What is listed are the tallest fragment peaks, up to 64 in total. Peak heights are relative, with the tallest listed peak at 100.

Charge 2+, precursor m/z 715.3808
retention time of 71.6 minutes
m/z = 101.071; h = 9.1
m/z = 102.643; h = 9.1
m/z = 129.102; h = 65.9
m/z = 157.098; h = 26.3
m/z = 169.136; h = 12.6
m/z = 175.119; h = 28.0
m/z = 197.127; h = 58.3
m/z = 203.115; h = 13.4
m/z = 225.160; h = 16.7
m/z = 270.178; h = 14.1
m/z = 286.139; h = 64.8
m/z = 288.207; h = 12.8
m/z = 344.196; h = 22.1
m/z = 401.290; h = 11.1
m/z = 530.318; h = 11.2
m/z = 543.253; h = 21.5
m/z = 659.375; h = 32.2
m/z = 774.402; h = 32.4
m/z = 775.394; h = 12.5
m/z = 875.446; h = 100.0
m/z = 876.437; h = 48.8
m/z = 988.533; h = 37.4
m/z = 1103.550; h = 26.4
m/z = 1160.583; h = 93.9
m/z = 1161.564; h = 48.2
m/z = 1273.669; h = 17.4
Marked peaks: 175.119 = y1, 288.207 = y2, 401.290 = y3, 659.375 = y5, 774.402 = y6, 875.446 = y7, 988.533 = y8, 1103.550 = y9, 1160.583 = y10, 1273.669 = y11, 157.098 = b2, 270.178 = b3, 129.102 = a2, 286.139 = internal IGD
Sequences that fit: {"GVIGDITDEELLR": "99%"}
Modifications: none | Molecular formula: C61H104N16O23 | Calculated monoisotopic mass: 1428.7460 Da | Error: +0.7 ppm | Matched intensity: 67% | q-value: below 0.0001 | Protein: Potassium uptake protein, Trk family (SP_0079, A0A0H2UMX0) | Protein positions: 49-61 | Organism: Streptococcus pneumoniae | Measured neutral mass: 1428.747 Da | Order not fixed by the main ion series: G1-V2

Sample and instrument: The analysed material came from Streptococcus pneumoniae TIGR4. The sample: strain: TIGR4; material: purified 70S ribosome; genotype: wild type; extract: in-gel trypsin digest, three gel slices. Digestion: trypsin. Acquisition was done on Q Exactive HF.